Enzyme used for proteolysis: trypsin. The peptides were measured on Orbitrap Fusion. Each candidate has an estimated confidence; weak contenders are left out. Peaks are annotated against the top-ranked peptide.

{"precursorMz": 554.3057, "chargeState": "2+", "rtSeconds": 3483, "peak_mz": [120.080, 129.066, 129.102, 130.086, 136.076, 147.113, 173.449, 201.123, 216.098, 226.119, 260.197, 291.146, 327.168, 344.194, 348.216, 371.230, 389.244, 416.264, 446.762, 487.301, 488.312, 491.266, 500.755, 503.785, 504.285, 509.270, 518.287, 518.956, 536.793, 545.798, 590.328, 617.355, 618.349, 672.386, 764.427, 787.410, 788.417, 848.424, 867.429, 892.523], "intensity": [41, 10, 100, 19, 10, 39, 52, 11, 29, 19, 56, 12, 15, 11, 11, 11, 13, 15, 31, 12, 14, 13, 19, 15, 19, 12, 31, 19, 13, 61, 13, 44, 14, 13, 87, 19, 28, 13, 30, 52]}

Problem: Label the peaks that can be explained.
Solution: 129.102 (y1-H2O+), 764.427 (y6+), 545.798 (precursor-NH3++), 260.197 (y2+), 892.523 (y7+), 617.355 (y5+), 120.080 (F immonium), 147.113 (y1+), 518.287 (y4+), 446.762 (y7++), 216.098 (b2+), 130.086 (y1-NH3+), 504.285 (int KFVE), 327.168 (b3-NH3+), 503.785 (y8++), 491.266 (b4+), 389.244 (y3+), 848.424 (b7+), 590.328 (b5+), 344.194 (b3+), 371.230 (y3-H2O+)

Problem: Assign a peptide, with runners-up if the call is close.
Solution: TNKFVEELK
Assignment confidence: 0.99

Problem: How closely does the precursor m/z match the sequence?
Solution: Against the calculated m/z of 554.3059, the error is -0.3 ppm.

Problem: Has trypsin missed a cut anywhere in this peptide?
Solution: Total missed: 1 (after K3).